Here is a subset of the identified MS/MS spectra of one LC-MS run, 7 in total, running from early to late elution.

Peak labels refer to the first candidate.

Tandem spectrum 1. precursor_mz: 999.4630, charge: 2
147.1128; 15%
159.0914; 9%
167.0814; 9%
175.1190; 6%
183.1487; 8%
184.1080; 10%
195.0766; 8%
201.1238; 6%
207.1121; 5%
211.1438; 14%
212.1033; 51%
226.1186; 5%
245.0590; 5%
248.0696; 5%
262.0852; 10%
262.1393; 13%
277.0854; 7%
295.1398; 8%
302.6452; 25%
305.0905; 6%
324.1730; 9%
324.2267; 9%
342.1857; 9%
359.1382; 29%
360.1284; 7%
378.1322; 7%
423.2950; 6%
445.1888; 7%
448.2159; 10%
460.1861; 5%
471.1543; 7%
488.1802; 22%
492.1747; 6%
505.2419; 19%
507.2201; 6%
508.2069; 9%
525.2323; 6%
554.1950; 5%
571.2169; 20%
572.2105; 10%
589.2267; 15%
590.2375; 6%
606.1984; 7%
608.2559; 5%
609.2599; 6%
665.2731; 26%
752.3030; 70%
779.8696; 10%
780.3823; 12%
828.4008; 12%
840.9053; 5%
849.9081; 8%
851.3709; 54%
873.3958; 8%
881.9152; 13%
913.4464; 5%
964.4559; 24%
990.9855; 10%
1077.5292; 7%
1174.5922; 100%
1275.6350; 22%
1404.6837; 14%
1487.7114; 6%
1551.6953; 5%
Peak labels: 147.1128 -> y1 +K; 262.1393 -> y2 +D; 448.2159 -> y3 +W; 505.2419 -> y4 +G; 665.2731 -> y5 +C[+57.0215]; 752.3030 -> y6 +S; 851.3709 -> y7 +V; 964.4559 -> y8 +I; 1077.5292 -> y9 +L; 1174.5922 -> y10 +P; 1275.6350 -> y11 +T; 1404.6837 -> y12 +E; 1551.6953 -> y13 +M[+15.9949]; 881.9152 -> y15²⁺ +PN; 1487.7114 -> y13-CH4SO; 849.9081 -> y15-CH4SO²⁺; 873.3958 -> y15-NH3²⁺; 207.1121 -> a2; 183.1487 -> internal PL-CO; 184.1080 -> internal PN-CO; 211.1438 -> internal PL; 212.1033 -> internal PN; 248.0696 -> internal SC[+57.0215]; 262.0852 -> internal NM[+15.9949]; 277.0854 -> internal M[+15.9949]E; 305.0905 -> internal SC[+57.0215]G; 324.2267 -> internal PLI; 359.1382 -> internal PNM[+15.9949]; 378.1322 -> internal M[+15.9949]ET; 423.2950 -> internal PLIV; 488.1802 -> internal PNM[+15.9949]E; 492.1747 -> internal NM[+15.9949]ET; 589.2267 -> internal PNM[+15.9949]ET; 159.0914 -> immonium W
Rank 1: FSPNM[+15.9949]ETPLIVSC[+57.0215]GWDK selected as M+1 (prob. 99%)
Bond coverage: 14 of 16
Protein: Small ribosomal subunit protein RACK1 (EmuJ_001132500, A0A068YN68)

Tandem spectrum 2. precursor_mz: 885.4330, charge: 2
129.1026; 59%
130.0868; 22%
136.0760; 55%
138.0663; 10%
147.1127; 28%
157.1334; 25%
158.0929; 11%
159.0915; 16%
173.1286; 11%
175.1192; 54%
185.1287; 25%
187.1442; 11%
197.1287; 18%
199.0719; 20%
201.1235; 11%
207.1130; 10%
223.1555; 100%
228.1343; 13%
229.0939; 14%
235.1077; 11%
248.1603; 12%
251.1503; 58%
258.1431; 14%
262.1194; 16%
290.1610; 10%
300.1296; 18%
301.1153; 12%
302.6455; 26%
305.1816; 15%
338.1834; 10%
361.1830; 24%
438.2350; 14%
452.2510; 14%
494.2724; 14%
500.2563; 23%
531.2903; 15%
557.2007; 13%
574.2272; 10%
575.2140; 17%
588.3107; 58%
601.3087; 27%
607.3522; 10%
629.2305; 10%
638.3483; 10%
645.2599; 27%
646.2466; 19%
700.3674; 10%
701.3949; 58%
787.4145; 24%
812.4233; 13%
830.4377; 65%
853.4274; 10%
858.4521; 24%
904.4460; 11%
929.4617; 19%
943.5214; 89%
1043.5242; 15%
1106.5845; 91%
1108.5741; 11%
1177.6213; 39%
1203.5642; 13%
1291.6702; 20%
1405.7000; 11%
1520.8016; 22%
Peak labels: 175.1192 -> y1 +R; 361.1830 -> y3 +GE; 531.2903 -> y5 +GI; 588.3107 -> y6 +G; 701.3949 -> y7 +L; 830.4377 -> y8 +E; 943.5214 -> y9 +L; 1106.5845 -> y10 +Y; 1177.6213 -> y11 +A; 1291.6702 -> y12 +N; 1405.7000 -> y13 +N; 158.0929 -> y1-NH3; 812.4233 -> y8-H2O; 199.0719 -> b2-H2O; 574.2272 -> b5-H2O; 575.2140 -> b5-NH3; 645.2599 -> b6-H2O; 646.2466 -> b6-NH3; 207.1130 -> internal SF-CO; 228.1343 -> internal LGG; 229.0939 -> internal NN; 235.1077 -> internal SF; 262.1194 -> internal FN; 300.1296 -> internal NNA; 136.0760 -> immonium Y
Rank 1: ESFNNAYLELGGIGER selected as M+1 (prob. 99%)
Bond coverage: 11 of 15
Protein: Sodium/potassium-transporting ATPase subunit alpha (EmuJ_000342600, A0A068Y2K7)

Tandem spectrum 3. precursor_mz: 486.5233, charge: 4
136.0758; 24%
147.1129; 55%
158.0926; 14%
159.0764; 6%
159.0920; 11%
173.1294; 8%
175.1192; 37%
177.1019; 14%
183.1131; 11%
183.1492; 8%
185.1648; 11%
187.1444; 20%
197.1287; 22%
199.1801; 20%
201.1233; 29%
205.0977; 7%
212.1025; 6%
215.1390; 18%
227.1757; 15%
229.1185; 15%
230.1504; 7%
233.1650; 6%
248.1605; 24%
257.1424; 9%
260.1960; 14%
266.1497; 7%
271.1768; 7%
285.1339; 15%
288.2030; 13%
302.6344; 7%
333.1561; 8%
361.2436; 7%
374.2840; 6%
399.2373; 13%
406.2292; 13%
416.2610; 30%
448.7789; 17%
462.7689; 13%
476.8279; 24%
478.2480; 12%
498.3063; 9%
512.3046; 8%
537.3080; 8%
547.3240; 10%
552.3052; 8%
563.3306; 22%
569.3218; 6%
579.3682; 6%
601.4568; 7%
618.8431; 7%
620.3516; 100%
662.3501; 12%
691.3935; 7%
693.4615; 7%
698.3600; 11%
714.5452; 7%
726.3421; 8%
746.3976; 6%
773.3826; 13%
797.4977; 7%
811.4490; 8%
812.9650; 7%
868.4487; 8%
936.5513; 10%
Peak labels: 175.1192 -> y1 +R; 288.2030 -> y2 +L; 416.2610 -> y3 +Q; 563.3306 -> y4 +F; 620.3516 -> y5 +G; 691.3935 -> y6 +A; 285.1339 -> b2 +HF; 698.3600 -> b6; 811.4490 -> b7 +I; 406.2292 -> b7²⁺; 462.7689 -> b8²⁺ +L; 512.3046 -> b9²⁺ +V; 569.3218 -> b10²⁺ +N; 552.3052 -> b15³⁺; 158.0926 -> y1-NH3; 271.1768 -> y2-NH3; 399.2373 -> y3-NH3; 257.1424 -> a2; 333.1561 -> internal GFQ
Rank 1: HFGKLDILVNNAGFQLR selected as M+1 (prob. 98%)
Bond coverage: 12 of 16
Protein: 3 oxoacyl acyl carrier protein reductase (EmuJ_000792800, A0A068YAR5)

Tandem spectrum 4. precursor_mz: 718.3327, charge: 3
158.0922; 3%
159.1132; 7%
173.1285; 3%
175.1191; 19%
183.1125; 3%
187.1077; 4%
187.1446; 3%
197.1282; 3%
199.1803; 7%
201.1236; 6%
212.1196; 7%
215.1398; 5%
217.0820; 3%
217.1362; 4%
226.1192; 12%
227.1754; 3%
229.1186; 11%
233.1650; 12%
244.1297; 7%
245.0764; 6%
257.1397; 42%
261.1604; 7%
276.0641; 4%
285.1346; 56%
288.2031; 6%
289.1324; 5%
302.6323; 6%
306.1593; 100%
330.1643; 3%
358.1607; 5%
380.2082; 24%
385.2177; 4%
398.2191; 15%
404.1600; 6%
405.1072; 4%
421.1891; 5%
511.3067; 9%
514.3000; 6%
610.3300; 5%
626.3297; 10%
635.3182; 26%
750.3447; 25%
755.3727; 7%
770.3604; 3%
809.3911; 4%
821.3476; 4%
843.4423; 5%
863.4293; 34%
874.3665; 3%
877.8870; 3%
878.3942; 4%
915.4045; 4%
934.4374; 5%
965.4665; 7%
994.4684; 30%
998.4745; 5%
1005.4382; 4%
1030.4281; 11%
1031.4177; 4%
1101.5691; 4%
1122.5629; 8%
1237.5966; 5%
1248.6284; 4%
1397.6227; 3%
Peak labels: 175.1191 -> y1 +R; 306.1593 -> y2 +M; 421.1891 -> y3 +D; 635.3182 -> y5 +TL; 750.3447 -> y6 +D; 863.4293 -> y7 +L; 994.4684 -> y8 +M; 1122.5629 -> y9 +K; 1237.5966 -> y10 +D; 1397.6227 -> y11 +C[+57.0215]; 821.3476 -> y13²⁺ +DE; 877.8870 -> y14²⁺ +I; 934.4374 -> y15²⁺ +I; 285.1346 -> b2 +HF; 398.2191 -> b3 +I; 511.3067 -> b4 +I; 626.3297 -> b5 +D; 755.3727 -> b6 +E; 915.4045 -> b7 +C[+57.0215]; 1030.4281 -> b8 +D; 158.0922 -> y1-NH3; 289.1324 -> y2-NH3; 404.1600 -> y3-NH3; 380.2082 -> b3-H2O; 257.1397 -> a2; 187.1446 -> internal TL-CO; 197.1282 -> internal TL-H2O; 199.1803 -> internal II-CO; 201.1236 -> internal ID-CO; 215.1398 -> internal TL; 217.0820 -> internal DT; 227.1754 -> internal II; 229.1186 -> internal ID; 233.1650 -> internal FI-CO; 244.1297 -> internal DK; 245.0764 -> internal DE; 261.1604 -> internal FI; 276.0641 -> internal C[+57.0215]D; 330.1643 -> internal LDT; 358.1607 -> internal IDE; 405.1072 -> internal DEC[+57.0215]; 878.3942 -> y14²⁺ iso1
Rank 1: HFIIDEC[+57.0215]DKMLDTLDMR selected as M+1 (prob. 99%)
Bond coverage: 14 of 16
Protein: RNA helicase (EmuJ_000546900, A0A068Y0Y7)

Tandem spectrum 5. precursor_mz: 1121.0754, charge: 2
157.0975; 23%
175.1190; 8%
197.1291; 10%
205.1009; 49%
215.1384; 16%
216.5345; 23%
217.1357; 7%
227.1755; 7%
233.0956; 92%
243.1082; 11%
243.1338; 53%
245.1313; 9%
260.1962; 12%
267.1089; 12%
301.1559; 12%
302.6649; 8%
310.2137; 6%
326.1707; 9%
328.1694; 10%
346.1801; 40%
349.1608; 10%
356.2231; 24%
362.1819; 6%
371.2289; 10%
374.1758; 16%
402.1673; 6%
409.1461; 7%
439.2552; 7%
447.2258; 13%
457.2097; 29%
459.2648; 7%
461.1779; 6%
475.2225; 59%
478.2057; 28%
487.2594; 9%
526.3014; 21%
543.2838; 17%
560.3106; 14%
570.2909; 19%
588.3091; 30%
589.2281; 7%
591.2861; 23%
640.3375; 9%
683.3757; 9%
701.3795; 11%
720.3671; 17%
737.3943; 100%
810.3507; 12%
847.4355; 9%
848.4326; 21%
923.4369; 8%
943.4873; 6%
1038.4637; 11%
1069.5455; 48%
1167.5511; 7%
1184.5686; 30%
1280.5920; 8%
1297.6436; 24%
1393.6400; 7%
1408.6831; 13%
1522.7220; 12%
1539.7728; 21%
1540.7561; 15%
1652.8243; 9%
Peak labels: 260.1962 -> y2 +IK; 526.3014 -> y4 +HE; 640.3375 -> y5 +N; 737.3943 -> y6 +P; 1069.5455 -> y9 +GFQ; 1184.5686 -> y10 +D; 1297.6436 -> y11 +L; 1539.7728 -> y13 +NQ; 1652.8243 -> y14 +L; 233.0956 -> b2 +TM; 346.1801 -> b3 +L; 475.2225 -> b4 +E; 588.3091 -> b5 +L; 701.3795 -> b6 +L; 943.4873 -> b8 +NQ; 371.2289 -> y3-H2O; 720.3671 -> y6-NH3; 847.4355 -> y7-H2O; 848.4326 -> y7-NH3; 1167.5511 -> y10-NH3; 1408.6831 -> y12-NH3; 1522.7220 -> y13-NH3; 328.1694 -> b3-H2O; 457.2097 -> b4-H2O; 570.2909 -> b5-H2O; 683.3757 -> b6-H2O; 205.1009 -> a2; 447.2258 -> a4; 560.3106 -> a5; 215.1384 -> internal LE-CO; 217.1357 -> internal ML-CO; 227.1755 -> internal LL; 243.1082 -> internal NQ; 243.1338 -> internal LE; 245.1313 -> internal ML; 267.1089 -> internal HE; 349.1608 -> internal PNH; 374.1758 -> internal MLE; 478.2057 -> internal PNHE; 487.2594 -> internal MLEL; 591.2861 -> internal PNHEI
Rank 1: TMLELLNQLDGFQPNHEIK selected as M+1 (prob. 99%)
Bond coverage: 12 of 18
Protein: 26s protease regulatory subunit 6a (EmuJ_001190500, A0A068XYP6)

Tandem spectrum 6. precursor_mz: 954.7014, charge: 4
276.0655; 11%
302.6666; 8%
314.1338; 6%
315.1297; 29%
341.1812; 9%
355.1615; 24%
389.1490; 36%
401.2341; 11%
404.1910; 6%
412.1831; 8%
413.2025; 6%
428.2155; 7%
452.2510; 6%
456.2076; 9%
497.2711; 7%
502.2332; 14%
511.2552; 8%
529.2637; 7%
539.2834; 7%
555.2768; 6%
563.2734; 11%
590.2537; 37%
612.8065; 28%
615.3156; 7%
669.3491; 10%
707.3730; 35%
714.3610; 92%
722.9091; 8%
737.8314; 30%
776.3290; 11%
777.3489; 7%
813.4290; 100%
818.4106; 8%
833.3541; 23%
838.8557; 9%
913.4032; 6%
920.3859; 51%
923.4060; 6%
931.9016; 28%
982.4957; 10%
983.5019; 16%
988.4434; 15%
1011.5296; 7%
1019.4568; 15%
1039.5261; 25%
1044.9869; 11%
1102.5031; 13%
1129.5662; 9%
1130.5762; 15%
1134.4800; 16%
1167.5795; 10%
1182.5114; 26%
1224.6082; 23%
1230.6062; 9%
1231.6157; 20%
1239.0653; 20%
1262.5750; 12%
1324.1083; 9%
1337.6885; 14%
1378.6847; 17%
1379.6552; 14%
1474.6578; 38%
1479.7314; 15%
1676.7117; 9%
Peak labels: 404.1910 -> y3 +NDR; 590.2537 -> y5 +GE; 776.3290 -> y6 +W; 833.3541 -> y7 +G; 920.3859 -> y8 +S; 1019.4568 -> y9 +V; 1134.4800 -> y10 +D; 1262.5750 -> y11 +K; 1474.6578 -> y13 +PD; 737.8314 -> y13²⁺; 1676.7117 -> y15 +SD; 838.8557 -> y15²⁺; 931.9016 -> y16²⁺ +W; 988.4434 -> y17²⁺ +L; 1044.9869 -> y18²⁺ +L; 1102.5031 -> y19²⁺ +D; 1182.5114 -> y20²⁺ +C[+57.0215]; 1239.0653 -> y21²⁺ +L; 1324.1083 -> y23²⁺ +GL; 401.2341 -> b3 +IMR; 714.3610 -> b6 +PTD; 813.4290 -> b7 +V; 1039.5261 -> b9 +PE; 1167.5795 -> b10 +Q; 1224.6082 -> b11 +G; 612.8065 -> b11²⁺; 1337.6885 -> b12 +L; 669.3491 -> b12²⁺; 1011.5296 -> a9; 276.0655 -> internal C[+57.0215]D; 314.1338 -> internal PTD; 315.1297 -> internal EQG; 341.1812 -> internal PDK; 355.1615 -> internal PEQ; 389.1490 -> internal LC[+57.0215]D; 412.1831 -> internal PEQG; 413.2025 -> internal PTDV; 428.2155 -> internal EQGL; 456.2076 -> internal DPDK; 502.2332 -> internal LLC[+57.0215]D; 555.2768 -> internal PDKDV
Rank 1: IMRPTDVPEQGLLC[+57.0215]DLLWSDPDKDVSGWGENDR selected as M+2 (prob. 99%)
Bond coverage: 22 of 32
Protein: Serine/threonine-protein phosphatase (EmuJ_000779500, A0A068YD17)

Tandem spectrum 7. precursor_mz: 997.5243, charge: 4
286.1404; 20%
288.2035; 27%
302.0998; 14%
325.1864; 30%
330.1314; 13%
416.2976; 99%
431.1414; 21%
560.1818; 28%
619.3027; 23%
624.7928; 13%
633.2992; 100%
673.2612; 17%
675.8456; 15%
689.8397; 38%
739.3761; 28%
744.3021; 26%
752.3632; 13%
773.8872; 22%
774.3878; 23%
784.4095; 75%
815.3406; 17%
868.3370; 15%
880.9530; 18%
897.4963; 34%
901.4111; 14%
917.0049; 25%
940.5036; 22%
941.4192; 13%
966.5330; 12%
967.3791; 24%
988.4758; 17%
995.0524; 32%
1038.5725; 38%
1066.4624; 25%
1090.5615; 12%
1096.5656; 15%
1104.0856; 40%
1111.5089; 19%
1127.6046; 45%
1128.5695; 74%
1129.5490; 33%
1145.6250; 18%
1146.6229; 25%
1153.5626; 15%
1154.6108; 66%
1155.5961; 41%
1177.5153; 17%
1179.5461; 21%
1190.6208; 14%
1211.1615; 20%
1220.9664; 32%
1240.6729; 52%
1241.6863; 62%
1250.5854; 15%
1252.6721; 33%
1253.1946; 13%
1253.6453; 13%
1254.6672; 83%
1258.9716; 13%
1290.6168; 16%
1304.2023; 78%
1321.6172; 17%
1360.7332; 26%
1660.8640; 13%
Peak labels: 416.2976 -> y3 +LRK; 1127.6046 -> y10; 917.0049 -> y16²⁺; 966.5330 -> y17²⁺ +V; 995.0524 -> y18²⁺ +G; 1038.5725 -> y19²⁺ +S; 1104.0856 -> y20²⁺ +M; 1154.6108 -> y21²⁺ +T; 1211.1615 -> y22²⁺ +L; 1254.6672 -> y23²⁺ +S; 1304.2023 -> y24²⁺ +V; 1360.7332 -> y25²⁺ +L; 1220.9664 -> y33³⁺; 1258.9716 -> y34³⁺ +N; 325.1864 -> b3 +LPN; 901.4111 -> b8; 633.2992 -> b11²⁺ +LNH; 689.8397 -> b12²⁺ +L; 739.3761 -> b13²⁺ +V; 1145.6250 -> y21-H2O²⁺; 1111.5089 -> b10-NH3; 624.7928 -> b11-NH3²⁺; 773.8872 -> b14-H2O²⁺; 774.3878 -> b14-NH3²⁺; 1660.8640 -> b15-NH3; 880.9530 -> b16-H2O²⁺
Rank 1: LPNPNYSDLNHLVSLTMSGVTTSLRFPGQLNSDLRK selected as M+2 (prob. 90%)
Bond coverage: 15 of 35
Protein: Tubulin beta-3 chain (TUB-3, Q9NFZ5)

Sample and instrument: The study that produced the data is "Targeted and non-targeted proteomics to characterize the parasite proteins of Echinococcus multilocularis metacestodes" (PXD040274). The biological source of the sample is Echinococcus multilocularis. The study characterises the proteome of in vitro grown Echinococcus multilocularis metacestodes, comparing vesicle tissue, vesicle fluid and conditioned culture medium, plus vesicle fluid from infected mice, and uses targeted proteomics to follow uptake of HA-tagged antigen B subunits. The sample: material: metacestode vesicle tissue; method: nanoLC C18, Q Exactive, data-dependent label-free. Enzymatic digestion was performed using trypsin. How were the ions fragmented? By HCD.